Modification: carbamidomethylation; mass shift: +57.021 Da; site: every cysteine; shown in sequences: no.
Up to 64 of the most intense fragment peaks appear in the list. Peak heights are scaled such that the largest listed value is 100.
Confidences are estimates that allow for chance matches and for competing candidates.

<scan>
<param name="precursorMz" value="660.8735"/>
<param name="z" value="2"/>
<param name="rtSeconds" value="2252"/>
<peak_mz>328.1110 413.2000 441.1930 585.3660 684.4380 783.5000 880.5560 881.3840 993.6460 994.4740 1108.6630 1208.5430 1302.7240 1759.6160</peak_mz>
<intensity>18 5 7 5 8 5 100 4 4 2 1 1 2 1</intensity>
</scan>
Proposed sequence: DPDIPVVSPLLR
Estimated confidence: near certain, 99%
Lower-ranked matches: -
Formula: C60H101N15O18
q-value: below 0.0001
Source protein: Polyketide synthase (PDIGIT_LOCUS13722, A0A9W4USX0)
Protein positions: 1120-1131
Species: Periconia digitata
Observed mass: 1319.732 Da
Fragment assignments: 880.5560 = y8, 328.1110 = b3, 684.4380 = y6, 441.1930 = b4, 413.2000 = a4, 585.3660 = y5, 783.5000 = y7, 993.6460 = y9, 1108.6630 = y10

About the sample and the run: Organism of origin: Periconia digitata. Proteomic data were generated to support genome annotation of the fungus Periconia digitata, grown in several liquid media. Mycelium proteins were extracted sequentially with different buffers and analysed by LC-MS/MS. Recorded for this sample: strain: Y3 (CNCM I-4278); material: mycelium. Proteolytic enzyme: trypsin. Acquisition was done on timsTOF Pro.